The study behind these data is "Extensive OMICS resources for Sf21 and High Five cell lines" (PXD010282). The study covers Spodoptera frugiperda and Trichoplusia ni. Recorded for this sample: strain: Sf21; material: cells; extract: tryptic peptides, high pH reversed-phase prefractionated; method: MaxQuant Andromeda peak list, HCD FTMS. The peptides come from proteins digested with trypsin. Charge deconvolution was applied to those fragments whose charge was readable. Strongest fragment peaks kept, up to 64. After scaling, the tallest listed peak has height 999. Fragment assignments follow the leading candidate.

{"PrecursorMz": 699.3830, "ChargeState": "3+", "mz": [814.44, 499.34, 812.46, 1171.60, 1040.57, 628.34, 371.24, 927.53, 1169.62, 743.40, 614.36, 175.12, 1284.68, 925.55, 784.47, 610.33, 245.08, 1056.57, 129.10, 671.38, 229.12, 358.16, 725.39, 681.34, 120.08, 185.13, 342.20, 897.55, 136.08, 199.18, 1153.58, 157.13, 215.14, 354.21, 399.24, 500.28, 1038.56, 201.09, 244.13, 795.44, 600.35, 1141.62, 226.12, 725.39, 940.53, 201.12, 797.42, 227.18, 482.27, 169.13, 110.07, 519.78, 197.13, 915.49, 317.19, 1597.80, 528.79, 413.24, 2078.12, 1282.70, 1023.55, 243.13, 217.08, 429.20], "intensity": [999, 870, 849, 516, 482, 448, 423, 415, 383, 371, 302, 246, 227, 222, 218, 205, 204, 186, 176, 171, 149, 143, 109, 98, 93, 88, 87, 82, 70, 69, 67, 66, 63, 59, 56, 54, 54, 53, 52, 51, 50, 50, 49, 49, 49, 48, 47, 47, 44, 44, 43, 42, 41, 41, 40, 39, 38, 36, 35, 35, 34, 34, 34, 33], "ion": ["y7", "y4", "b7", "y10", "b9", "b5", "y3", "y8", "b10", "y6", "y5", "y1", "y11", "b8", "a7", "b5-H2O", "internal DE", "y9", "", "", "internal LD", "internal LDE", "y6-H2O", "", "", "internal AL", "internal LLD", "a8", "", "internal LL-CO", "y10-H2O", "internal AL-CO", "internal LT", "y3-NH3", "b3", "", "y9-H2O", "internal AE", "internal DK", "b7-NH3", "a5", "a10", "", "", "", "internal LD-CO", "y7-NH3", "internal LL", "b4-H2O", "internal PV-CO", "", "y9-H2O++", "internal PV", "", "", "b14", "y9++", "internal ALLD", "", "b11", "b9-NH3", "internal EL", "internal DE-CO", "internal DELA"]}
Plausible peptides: {"RELTQALLDELAEDKPVR": 0.99}
Modified residues: none
Chemical formula: C90H154N26O31
Calculated mass: 2095.1273 Da
Share of listed intensity explained: 91%
Bonds covered: 12 of 17
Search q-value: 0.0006
Precursor neutral mass: 2095.127 Da